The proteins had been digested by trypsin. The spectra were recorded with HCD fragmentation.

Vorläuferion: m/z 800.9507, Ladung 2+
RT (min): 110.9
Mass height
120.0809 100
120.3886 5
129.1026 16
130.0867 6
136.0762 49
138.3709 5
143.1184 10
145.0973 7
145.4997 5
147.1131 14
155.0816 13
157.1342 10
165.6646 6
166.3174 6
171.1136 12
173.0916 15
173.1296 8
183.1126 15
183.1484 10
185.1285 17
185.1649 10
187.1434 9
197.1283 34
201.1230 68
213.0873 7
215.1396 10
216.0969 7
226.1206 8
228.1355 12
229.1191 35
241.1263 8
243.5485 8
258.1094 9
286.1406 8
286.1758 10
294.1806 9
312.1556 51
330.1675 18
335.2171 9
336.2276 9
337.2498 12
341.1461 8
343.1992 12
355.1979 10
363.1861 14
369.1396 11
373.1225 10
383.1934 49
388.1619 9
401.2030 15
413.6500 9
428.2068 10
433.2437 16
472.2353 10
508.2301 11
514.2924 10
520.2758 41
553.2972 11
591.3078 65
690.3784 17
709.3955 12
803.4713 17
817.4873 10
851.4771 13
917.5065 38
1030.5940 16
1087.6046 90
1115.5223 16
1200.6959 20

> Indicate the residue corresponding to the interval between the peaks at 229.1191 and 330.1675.
Gap of 101.0484 observed, consistent with residue mass 101.0477 for threonine (T).

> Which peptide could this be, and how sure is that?
N(+0.98)LTALGLNLVASGGTAK [high, 99%]

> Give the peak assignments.
129.1026 (y1-H2O+); 130.0867 (y1-NH3+); 143.1184 (int LG-CO); 145.0973 (int TA-CO); 147.1131 (y1+); 155.0816 (int TA-H2O); 157.1342 (int AL-CO); 171.1136 (int LG); 173.0916 (int TA); 185.1285 (int AL); 187.1434 (int LT-CO); 197.1283 (int LT-H2O); 201.1230 (a2+); 215.1396 (int LT); 216.0969 (int ASG); 228.1355 (int LN); 229.1191 (b2+); 286.1758 (int LTA); 312.1556 (b3-H2O+); 330.1675 (b3+); 343.1992 (int TALG); 383.1934 (b4-H2O+); 401.2030 (b4+); 433.2437 (y5+); 514.2924 (b5+); 520.2758 (y6+); 553.2972 (b6-H2O+); 591.3078 (y7+); 690.3784 (y8+); 803.4713 (y9+); 917.5065 (y10+); 1030.5940 (y11+); 1087.6046 (y12+); 1200.6959 (y13+)

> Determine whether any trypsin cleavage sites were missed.
Missed cleavages: none.

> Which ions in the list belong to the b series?
b2, b3, b4 and b5.

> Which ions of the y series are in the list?
y1, y5, y6, y7, y8, y9, y10, y11, y12 and y13.

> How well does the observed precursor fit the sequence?
theoretical_mz=800.9489; error=+2.3 ppm.